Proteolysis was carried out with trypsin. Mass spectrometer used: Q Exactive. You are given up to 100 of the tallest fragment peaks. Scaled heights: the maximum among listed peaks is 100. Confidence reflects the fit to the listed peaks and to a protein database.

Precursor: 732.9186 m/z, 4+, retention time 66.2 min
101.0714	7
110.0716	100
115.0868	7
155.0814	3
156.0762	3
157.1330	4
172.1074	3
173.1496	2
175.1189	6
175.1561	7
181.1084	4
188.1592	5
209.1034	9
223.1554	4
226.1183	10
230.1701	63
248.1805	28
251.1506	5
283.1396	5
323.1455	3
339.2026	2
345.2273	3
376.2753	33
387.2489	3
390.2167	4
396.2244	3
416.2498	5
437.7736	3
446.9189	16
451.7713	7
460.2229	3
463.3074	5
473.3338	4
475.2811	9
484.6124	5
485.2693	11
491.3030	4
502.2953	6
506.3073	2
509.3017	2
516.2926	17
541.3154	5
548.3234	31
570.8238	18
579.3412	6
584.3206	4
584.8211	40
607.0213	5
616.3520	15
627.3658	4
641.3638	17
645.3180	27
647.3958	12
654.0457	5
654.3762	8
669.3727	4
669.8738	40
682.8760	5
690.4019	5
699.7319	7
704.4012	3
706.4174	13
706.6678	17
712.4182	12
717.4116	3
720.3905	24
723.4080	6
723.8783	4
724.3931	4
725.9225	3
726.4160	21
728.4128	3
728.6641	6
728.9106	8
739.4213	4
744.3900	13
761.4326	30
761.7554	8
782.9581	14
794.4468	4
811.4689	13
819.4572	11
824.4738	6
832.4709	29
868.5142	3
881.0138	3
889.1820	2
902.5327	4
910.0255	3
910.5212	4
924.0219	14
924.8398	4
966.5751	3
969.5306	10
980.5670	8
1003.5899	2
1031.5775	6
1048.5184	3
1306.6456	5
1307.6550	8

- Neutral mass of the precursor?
  It comes to 2927.645 Da, via (m/z − 1.00728) × 4.

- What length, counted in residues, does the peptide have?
  Residues: 21.

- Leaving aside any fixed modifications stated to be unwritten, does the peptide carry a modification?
  Yes. Present: a TMT 6/10/11-plex tag on the N-terminus, a TMT 6/10/11-plex tag on K1 and a TMT 6/10/11-plex tag on K21.

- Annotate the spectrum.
  376.2753 y1 +K(tmt) | 491.3030 y2 +D | 548.3234 y3 +G | 647.3958 y4 +V | 761.4326 y5 +N | 832.4709 y6 +A | 969.5306 y7 +H | 485.2693 y7++ | 682.8760 y11++ | 739.4213 y12++ +L | 824.4738 y14++ +GI | 881.0138 y15++ +L | 387.2489 b3++ +(tmt)-K(tmt)GE | 902.5327 b4 +E | 451.7713 b4++ | 1031.5775 b5 +E | 516.2926 b5++ | 584.8211 b6++ +H | 390.2167 b6+++ | 641.3638 b7++ +L | 669.8738 b8++ +G | 446.9189 b8+++ | 726.4160 b9++ +I | 484.6124 b9+++ | 782.9581 b10++ +L | 811.4689 b11++ +G | 541.3154 b11+++ | 924.0219 b13++ +PQ | 616.3520 b13+++ | 980.5670 b14++ +L | 654.0457 b14+++ | 699.7319 b15+++ +H | 723.4080 b16+++ +A | 794.4468 b18+++ +NV | 717.4116 b9-H2O++ | 728.4128 precursor-H2O++++ | 728.6641 precursor-NH3++++ | 155.0814 internal-GP | 181.1084 internal-HA-CO | 209.1034 internal-HA | 223.1554 internal-HL-CO | 226.1183 internal-PQ | 251.1506 internal-HL | 283.1396 internal-GPQ | 323.1455 internal-HAN | 339.2026 internal-PQL | 396.2244 internal-LGPQ | 101.0714 imm Q | 110.0716 imm H | 230.1701 cleaved tag | 654.3762 b14+++ M+1 | 728.9106 precursor-NH3++++ M+1

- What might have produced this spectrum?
  (tmt)-K(tmt)GEEEHLGILGPQLHANVGDK(tmt)
P(correct): 99%

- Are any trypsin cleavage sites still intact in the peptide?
  The enzyme failed to cut after K1, giving a count of 1.

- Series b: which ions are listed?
  b3, b4, b5, b6, b7, b8, b9, b10, b11, b13, b14, b15, b16 and b18.

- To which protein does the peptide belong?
  ferroxidase (CP, A0AAA9T0U0), residues 789 to 809.

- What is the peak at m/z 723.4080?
  m/z 723.4080 is identified as b16+++, representing the first 16 residues (KGEEEHLGILGPQLHA), charge 3+.